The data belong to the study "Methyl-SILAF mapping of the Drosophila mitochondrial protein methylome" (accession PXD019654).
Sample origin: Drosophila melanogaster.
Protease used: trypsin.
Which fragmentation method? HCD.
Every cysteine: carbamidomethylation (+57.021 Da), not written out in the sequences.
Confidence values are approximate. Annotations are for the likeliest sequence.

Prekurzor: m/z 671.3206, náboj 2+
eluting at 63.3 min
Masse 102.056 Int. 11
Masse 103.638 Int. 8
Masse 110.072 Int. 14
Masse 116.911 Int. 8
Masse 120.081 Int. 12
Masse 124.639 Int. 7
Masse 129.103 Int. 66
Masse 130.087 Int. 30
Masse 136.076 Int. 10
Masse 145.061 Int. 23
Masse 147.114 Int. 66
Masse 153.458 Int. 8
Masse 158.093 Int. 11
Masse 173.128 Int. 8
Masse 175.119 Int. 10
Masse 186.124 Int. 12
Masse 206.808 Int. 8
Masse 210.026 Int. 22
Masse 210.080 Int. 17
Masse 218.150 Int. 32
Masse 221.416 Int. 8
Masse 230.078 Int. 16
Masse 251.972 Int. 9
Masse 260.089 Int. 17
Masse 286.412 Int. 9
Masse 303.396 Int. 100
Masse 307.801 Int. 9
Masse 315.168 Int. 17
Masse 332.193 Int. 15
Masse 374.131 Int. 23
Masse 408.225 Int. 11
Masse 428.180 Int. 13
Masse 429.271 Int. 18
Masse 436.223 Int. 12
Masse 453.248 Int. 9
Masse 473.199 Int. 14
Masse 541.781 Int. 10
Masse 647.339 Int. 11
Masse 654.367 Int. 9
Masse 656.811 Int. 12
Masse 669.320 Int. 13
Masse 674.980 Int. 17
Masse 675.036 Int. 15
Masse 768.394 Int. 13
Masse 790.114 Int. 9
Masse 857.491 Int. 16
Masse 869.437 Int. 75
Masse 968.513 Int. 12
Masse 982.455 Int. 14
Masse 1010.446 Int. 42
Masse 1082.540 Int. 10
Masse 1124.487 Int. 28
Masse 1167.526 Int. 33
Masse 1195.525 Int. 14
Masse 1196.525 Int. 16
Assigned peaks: [(147.114, "y1 +K"), (218.150, "y2 +A"), (332.193, "y3 +N"), (669.320, "y6 +SVE[+21.9819]"), (768.394, "y7 +V"), (869.437, "y8 +T"), (968.513, "y9 +V"), (1082.540, "y10 +N"), (541.781, "y10²⁺"), (145.061, "b2 +SG"), (260.089, "b3 +D"), (374.131, "b4 +N"), (473.199, "b5 +V"), (1010.446, "b10"), (1124.487, "b11 +N"), (1195.525, "b12 +A"), (129.103, "y1-H2O"), (130.087, "y1-NH3"), (315.168, "y3-NH3"), (982.455, "a10"), (1167.526, "a12"), (230.078, "internal-DN"), (1196.525, "b12 isotope")]
What it could be:
1. SGDNVTVSVENAK, carrying a sodium ion in place of a proton (+21.982 Da) at an undetermined site [90%]
Organism: Drosophila melanogaster